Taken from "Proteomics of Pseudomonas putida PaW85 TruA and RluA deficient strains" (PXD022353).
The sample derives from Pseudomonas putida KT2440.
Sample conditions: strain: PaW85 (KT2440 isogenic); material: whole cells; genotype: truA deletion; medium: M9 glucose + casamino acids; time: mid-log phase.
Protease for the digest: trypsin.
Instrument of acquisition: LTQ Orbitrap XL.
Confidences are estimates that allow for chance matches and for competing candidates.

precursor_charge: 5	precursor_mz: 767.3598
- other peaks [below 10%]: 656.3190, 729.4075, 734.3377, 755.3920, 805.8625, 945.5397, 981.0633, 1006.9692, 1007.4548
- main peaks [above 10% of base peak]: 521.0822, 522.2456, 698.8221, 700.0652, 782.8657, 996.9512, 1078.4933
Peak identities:
698.8221 y10(2+)
734.3377 y11(2+)
782.8657 y12(2+)
522.2456 y12(3+)
1006.9692 y16(2+)
656.3190 b6
755.3920 b7
805.8625 b15(2+)
996.9512 b19(2+)
1078.4933 b20(2+)
Peptide call: GVRPDMVTDQTSAHDPLN(deam)GYLPAGWTWEQYRDR
Probability correct: 0.80
Lower-ranked matches: another sequence or form, probability 0.20
Observed mass: 3831.763 Da